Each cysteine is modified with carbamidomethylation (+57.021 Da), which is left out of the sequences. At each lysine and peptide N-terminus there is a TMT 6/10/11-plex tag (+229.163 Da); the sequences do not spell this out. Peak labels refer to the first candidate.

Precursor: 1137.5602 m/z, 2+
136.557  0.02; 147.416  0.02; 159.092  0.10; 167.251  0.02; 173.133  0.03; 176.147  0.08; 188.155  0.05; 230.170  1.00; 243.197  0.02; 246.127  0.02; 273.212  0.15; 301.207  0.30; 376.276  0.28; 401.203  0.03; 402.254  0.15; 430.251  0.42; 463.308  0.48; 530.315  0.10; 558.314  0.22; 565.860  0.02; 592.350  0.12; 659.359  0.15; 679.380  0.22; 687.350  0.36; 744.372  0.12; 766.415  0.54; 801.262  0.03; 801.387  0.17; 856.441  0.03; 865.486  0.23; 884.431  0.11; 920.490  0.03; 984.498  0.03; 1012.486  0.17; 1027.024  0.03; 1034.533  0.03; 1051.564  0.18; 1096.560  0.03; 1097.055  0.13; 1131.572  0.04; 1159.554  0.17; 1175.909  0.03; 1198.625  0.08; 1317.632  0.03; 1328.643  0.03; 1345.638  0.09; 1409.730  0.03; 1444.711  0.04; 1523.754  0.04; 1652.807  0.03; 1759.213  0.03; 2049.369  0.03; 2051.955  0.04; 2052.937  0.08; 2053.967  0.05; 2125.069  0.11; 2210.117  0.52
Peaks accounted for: {"imm W": 159.092, "whole tag": 230.170, "a1": 273.212, "b1": 301.207, "y1": 376.276, "a2": 402.254, "b2": 430.251, "y2": 463.308, "a3": 530.315, "b3": 558.314, "y3": 592.350, "a4": 659.359, "y4": 679.380, "b4": 687.350, "b5": 744.372, "y5": 766.415, "b6": 801.387, "y6": 865.486, "b7-64": 884.431, "b8-64": 1012.486, "y7-17": 1034.533, "y7": 1051.564, "b9-64": 1159.554, "y8": 1198.625, "b10-64": 1345.638, "y10-64": 1409.730, "b11-64": 1444.711, "y13-64": 1652.807}
Proposed sequence: AEQEGGM[Oxidation]QFWVSSESK
Confidence: very strong
Formula: C93[13C]8H154N22[15N]2O33S | Mass error: +0.8 ppm | Share of listed intensity explained: 79% | Bond coverage: 14 of 15 | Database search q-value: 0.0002 | Source protein: CD109 antigen (CD109, Q6YHK3) | Species: Homo sapiens

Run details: The sample was prepared from Homo sapiens. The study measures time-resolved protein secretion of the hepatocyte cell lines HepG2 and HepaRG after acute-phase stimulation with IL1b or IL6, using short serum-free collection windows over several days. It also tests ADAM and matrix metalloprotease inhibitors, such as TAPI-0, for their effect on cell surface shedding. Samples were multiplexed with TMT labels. Experimental condition: material: secretome (cell culture supernatant). Enzymatic digestion was performed using trypsin. The peptides were measured on Q Exactive.